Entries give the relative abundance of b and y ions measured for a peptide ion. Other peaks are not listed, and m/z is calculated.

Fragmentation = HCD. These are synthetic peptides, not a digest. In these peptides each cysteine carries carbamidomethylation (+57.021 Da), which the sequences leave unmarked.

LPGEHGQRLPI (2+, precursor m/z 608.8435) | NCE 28
<pre>
- 211.144   40 b2
- 229.155   190 y2
- 342.239   20 y3
- 397.208   60 b4
- 410.743   90 y7 2+
- 438.228   80 b8 2+
- 475.264   20 y8 2+
- 494.770   110 b9 2+
- 498.340   30 y4
- 503.775   210 y9 2+
- 534.267   50 b5
- 543.296   100 b10 2+
- 552.301   999 y10 2+
- 626.398   30 y5
- 683.420   160 y6
- 719.347   10 b7
- 820.479   150 y7
- 875.448   40 b8
- 949.521   20 y8
- 988.532   100 b9
- 1006.543   150 y9
- 1103.596   40 y10
</pre>

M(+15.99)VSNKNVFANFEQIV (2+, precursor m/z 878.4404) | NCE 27
<pre>
- 118.086   160 y1
- 231.170   200 y2
- 247.111   300 b2
- 359.229   270 y3
- 561.274   769 b10 2+
- 576.281   170 b5
- 634.808   809 b11 2+
- 690.324   170 b6
- 699.330   999 b12 2+
- 763.359   959 b13 2+
- 789.392   809 b7
- 819.901   729 b14 2+
- 820.420   579 y7
- 936.461   659 b8
- 1007.498   569 b9
- 1121.541   480 b10
- 1268.609   150 b11
- 1397.652   340 b12
</pre>

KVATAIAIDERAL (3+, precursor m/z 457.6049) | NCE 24
<pre>
- 132.102   20 y1
- 292.692   30 b6 2+
- 299.208   10 b3
- 302.158   30 y5 2+
- 328.211   80 b7 2+
- 358.701   180 y6 2+
- 359.240   30 y3
- 394.219   30 y7 2+
- 400.255   10 b4
- 471.293   380 b5
- 488.283   280 y4
- 584.377   430 b6
- 584.838   10 b11 2+
- 603.310   999 y5
- 620.356   30 b12 2+
- 655.414   579 b7
- 716.394   340 y6
- 768.498   20 b8
- 787.431   230 y7
</pre>